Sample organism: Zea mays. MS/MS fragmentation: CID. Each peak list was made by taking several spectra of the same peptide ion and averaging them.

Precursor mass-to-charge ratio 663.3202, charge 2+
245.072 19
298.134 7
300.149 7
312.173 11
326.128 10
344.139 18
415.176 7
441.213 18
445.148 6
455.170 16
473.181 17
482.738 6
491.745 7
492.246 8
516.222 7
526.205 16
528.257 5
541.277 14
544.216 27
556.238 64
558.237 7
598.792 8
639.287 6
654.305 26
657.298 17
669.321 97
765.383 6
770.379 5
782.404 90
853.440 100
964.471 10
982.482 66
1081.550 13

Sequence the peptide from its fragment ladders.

Precursor at m/z 663.3202 and 2+, hence neutral mass 1324.626 Da.

y ladder, read from the C-terminal end, beginning with water plus a proton (19.018):
y2 312.173: +293.155 = perhaps H + R (order unknown)
y3 441.213: +129.040 = E
y4 556.238: +115.025 = D
y5 669.321: +113.083 = L/I
y6 782.404: +113.083 = L/I
y7 853.440: +71.036 = A
y8 982.482: +129.042 = E
y9 1081.550: +99.068 = V
MH+ minus the last y ion: 244.08 = perhaps D + E, or M(+15.99) + P (order unknown)

Start at 1.007 (a proton) and follow the b series from the N-terminus:
b2 245.072: +244.065 = perhaps D + E (order unknown)
b3 344.139: +99.067 = V
b4 473.181: +129.042 = E
b5 544.216: +71.035 = A
b6 657.298: +113.082 = L/I
b7 770.379: +113.081 = L/I

That gives {244.065}VEALLDE{293.155}; these steps do not settle the rest. L stands for leucine or isoleucine, which have the same mass.

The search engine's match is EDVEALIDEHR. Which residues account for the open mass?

- ED: calculated 244.070, observed 244.065
- HR: calculated 293.160, observed 293.155
Total: 1324.626 Da calculated, 1324.626 Da from the precursor.

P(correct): 99%
Interpreted peaks: 312.173 (y2) | 441.213 (y3) | 556.238 (y4) | 669.321 (y5) | 782.404 (y6) | 853.440 (y7) | 982.482 (y8) | 491.745 (y8(2+)) | 1081.550 (y9) | 541.277 (y9(2+)) | 598.792 (y10(2+)) | 245.072 (b2) | 344.139 (b3) | 473.181 (b4) | 544.216 (b5) | 657.298 (b6) | 770.379 (b7) | 765.383 (y6-NH3) | 964.471 (y8-H2O) | 482.738 (y8-H2O(2+)) | 326.128 (b3-H2O) | 455.170 (b4-H2O) | 526.205 (b5-H2O) | 639.287 (b6-H2O) | 516.222 (a5) | 654.305 (precursor-H2O(2+)) | 300.149 (internal VEA) | 415.176 (internal DVEA) | 492.246 (y8(2+) M+1)